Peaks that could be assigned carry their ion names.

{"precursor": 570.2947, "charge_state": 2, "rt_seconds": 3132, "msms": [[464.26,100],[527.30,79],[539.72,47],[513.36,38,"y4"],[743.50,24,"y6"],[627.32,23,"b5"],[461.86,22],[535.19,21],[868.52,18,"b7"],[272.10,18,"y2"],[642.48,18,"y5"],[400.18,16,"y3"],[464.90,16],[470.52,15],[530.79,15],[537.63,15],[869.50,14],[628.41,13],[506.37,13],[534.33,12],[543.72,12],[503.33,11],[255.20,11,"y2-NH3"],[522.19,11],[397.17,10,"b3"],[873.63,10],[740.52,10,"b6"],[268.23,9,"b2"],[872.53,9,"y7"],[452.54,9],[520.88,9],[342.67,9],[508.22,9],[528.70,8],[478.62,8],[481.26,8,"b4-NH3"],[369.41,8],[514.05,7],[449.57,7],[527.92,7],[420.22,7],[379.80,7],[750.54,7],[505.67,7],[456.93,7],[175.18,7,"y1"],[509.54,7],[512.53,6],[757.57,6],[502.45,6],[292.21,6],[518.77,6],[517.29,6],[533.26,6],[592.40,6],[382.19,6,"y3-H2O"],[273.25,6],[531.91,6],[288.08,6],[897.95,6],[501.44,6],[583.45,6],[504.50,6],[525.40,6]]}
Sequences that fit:
#1 [-17.0265]-QRETELQPR (confidence 0.99)
Elemental formula: C47H78N16O17
Calculated mass: 1138.5731 Da
Cleavages seen: 7 of 8
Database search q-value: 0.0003
Stretches of unproven order: Q1-R2

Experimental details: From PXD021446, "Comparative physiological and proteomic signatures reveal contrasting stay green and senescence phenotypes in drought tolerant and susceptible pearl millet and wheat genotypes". The study covers Triticum aestivum and [Pennisetum] glaucum subsp. monodii. SDS/phenol protein extraction, SDS-PAGE pre-fractionation, in-gel trypsin digestion; 1 µg peptides on EASY-Spray C18 50 cm column, 90 min gradient, nESI-MS/MS on LTQ Orbitrap Elite, top-20 CID data-dependent acquisition; NSAF label-free quantification. Proteins were proteolysed with trypsin. Tandem mass spectra were obtained on LTQ Orbitrap Elite by means of CID fragmentation. Fragments were measured at unit resolution, so match them within 0.5 m/z.